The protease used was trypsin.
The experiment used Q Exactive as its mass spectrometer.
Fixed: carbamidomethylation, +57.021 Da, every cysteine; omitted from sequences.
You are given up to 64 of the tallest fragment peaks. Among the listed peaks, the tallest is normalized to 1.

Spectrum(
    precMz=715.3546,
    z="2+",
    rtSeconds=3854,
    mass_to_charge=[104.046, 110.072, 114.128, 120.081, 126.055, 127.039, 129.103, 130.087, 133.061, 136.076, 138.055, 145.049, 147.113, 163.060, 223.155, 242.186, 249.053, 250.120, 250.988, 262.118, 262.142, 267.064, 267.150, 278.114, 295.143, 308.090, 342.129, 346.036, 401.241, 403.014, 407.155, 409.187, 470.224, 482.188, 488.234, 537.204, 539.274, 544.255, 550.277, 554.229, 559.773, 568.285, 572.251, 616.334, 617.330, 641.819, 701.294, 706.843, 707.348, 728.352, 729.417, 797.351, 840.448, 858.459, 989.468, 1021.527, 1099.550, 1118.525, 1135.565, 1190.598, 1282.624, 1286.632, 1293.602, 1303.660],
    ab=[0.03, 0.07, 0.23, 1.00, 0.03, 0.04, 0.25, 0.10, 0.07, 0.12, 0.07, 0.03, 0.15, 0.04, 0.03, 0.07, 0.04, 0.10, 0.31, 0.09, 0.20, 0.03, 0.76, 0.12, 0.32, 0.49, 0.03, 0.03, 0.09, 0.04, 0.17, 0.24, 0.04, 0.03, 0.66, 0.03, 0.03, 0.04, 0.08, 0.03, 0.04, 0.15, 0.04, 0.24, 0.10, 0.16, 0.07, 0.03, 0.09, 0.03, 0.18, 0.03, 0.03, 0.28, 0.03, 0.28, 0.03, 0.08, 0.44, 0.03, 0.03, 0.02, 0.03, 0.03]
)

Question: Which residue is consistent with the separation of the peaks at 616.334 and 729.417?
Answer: Gap of 113.083 observed, consistent with residue mass 113.084 for leucine or isoleucine (L/I).

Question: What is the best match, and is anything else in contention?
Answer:
* FFNYEIKPEDK, 99%

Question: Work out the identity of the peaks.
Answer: imm F at 120.081, y1-18 at 129.103, y1-17 at 130.087, imm Y at 136.076, y1 at 147.113, IK internal at 242.186, NY-28 internal at 250.120, FN internal at 262.118, y2 at 262.142, a2 at 267.150, NY internal at 278.114, b2 at 295.143, PED internal at 342.129, NYE internal at 407.155, b3 at 409.187, y4-18 at 470.224, y4 at 488.234, a4 at 544.255, FNYE internal at 554.229, y9-17^2 at 559.773, y9^2 at 568.285, b4 at 572.251, y5 at 616.334, y10^2 at 641.819, b5 at 701.294, precursor-17^2 at 706.843, y6 at 729.417, b6-17 at 797.351, y7-18 at 840.448, y7 at 858.459, y8 at 1021.527, y9-17 at 1118.525, y9 at 1135.565, y10 at 1282.624

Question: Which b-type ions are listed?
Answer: b2, b3, b4 and b5.